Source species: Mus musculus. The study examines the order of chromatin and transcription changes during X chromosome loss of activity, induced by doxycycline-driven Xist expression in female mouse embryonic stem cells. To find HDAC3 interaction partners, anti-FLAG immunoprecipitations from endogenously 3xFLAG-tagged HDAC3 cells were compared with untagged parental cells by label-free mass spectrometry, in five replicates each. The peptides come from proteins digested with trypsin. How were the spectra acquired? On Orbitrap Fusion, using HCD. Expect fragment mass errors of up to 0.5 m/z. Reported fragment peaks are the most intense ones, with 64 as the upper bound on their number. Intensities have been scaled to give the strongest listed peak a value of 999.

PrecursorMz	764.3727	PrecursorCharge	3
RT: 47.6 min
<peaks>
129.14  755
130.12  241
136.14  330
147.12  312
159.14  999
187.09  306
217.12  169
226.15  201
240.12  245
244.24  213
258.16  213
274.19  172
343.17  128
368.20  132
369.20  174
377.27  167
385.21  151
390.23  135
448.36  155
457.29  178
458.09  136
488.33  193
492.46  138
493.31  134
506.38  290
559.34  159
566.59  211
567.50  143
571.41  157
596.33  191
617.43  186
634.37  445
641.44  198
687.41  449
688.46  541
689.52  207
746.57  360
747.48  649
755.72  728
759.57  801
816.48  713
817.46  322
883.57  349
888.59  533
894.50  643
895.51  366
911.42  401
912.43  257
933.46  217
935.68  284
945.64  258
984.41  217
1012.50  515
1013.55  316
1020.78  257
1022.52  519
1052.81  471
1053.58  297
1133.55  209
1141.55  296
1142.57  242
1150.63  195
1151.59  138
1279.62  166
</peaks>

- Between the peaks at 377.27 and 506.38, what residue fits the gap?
  The observed gap, 129.11, agrees with the residue mass of glutamate (E), 129.04.

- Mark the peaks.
  y1 147.12, y3 377.27, y4 506.38, y5 634.37, y6 747.48, y7 894.50, y8 1022.52, y9 1150.63, y10 1279.62, b4 488.33, b5 559.34, b6 688.46, b8 816.48, b9++ 457.29, b10 1012.50, b11 1141.55, b11++ 571.41, y1-H2O 129.14, y2-H2O 258.16, y5-NH3 617.43, y9-NH3 1133.55, b6 13C 689.52, b8 13C 817.46, y7 13C 895.51, b10 13C 1013.55, b11 13C 1142.57, y9 13C 1151.59

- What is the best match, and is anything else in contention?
  EAMRAEAGPVEQQFLQETEK
Probability correct: 99%